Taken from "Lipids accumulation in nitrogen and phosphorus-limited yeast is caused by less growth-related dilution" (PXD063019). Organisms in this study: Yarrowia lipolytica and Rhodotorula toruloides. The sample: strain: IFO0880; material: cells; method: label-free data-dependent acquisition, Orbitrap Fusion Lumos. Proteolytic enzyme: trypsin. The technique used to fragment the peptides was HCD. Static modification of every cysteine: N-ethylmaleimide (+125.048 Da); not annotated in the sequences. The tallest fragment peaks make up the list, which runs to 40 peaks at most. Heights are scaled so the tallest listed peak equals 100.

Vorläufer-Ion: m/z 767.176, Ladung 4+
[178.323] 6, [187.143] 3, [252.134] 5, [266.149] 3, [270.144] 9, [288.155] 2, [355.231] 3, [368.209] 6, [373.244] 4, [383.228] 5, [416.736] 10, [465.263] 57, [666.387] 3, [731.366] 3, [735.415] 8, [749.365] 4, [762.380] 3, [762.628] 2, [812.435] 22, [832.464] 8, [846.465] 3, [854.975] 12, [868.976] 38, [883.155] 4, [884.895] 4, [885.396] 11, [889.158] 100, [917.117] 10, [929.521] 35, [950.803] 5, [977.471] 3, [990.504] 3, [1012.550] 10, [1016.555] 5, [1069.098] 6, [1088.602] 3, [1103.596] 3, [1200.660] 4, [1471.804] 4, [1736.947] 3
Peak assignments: 735.415 (y7+); 368.209 (y7++); 832.464 (y8+ +P); 416.736 (y8++); 929.521 (y9+ +P); 465.263 (y9++); 1016.555 (y21++); 1200.660 (y25++); 889.158 (y28+++ +PPA); 288.155 (b3+ +LSS); 666.387 (b7+); 1012.550 (b22++); 1069.098 (b23++ +L); 270.144 (b3-H2O+); 383.228 (b4-H2O+); 266.149 (PPA internal)
Candidates, best first:
* LSSLPPAPASLPARPPAATNGGLPPPPSIGHK (strong)
Monoisotopic mass: 3064.6822 Da; Bond coverage: 8 of 31; Neutral mass: 3064.675 Da